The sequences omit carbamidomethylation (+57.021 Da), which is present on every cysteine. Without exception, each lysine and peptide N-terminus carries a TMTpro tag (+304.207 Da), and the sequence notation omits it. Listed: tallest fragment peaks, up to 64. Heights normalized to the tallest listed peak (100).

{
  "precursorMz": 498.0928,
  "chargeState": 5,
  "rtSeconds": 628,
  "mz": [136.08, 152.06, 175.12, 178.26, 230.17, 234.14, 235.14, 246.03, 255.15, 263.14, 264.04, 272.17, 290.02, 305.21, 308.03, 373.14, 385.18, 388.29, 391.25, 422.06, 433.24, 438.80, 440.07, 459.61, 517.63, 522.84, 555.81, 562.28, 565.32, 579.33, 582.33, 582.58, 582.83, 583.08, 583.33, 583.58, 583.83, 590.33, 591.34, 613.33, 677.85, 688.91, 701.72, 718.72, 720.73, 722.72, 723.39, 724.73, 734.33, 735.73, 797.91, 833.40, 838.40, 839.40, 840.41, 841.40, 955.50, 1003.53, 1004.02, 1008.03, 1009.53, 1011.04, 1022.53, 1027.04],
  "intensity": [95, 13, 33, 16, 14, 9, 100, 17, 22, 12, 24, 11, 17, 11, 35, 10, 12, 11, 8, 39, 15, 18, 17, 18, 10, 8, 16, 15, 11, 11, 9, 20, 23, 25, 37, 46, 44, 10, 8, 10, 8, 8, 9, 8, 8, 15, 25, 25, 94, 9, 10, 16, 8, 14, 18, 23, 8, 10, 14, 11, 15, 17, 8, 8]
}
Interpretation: KRPAAEDSSSQNKR
Estimated probability: 90%
Other contenders: -
Molecular formula: C86[13C]21H183N27[15N]6O33
Calculated monoisotopic mass: 2485.4183 Da
Intensity explained: 11%
Backbone bonds with an ion: 5 of 13
Precursor neutral mass: 2485.428 Da
Fragment assignments:
* 175.12 = y(1)
* 459.61 = b(7)³⁺
* 438.80 = b(2)-NH3²⁺
* 555.81 = y(7)²⁺
* 305.21 = cleaved tag
* 517.63 = b(9)³⁺
* 613.33 = y(8)²⁺
* 688.91 = b(7)²⁺
* 522.84 = b(4)-NH3²⁺
* 677.85 = y(9)²⁺

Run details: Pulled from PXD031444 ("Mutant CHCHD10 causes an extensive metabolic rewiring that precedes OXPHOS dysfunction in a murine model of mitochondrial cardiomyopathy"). organism=Mus musculus. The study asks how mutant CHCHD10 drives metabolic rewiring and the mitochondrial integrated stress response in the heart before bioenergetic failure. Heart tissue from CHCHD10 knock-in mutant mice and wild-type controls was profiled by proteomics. Sample details: material: heart. Enzyme used for proteolysis: trypsin. The measurements used Orbitrap Fusion Lumos as the mass spectrometer and HCD for fragmentation.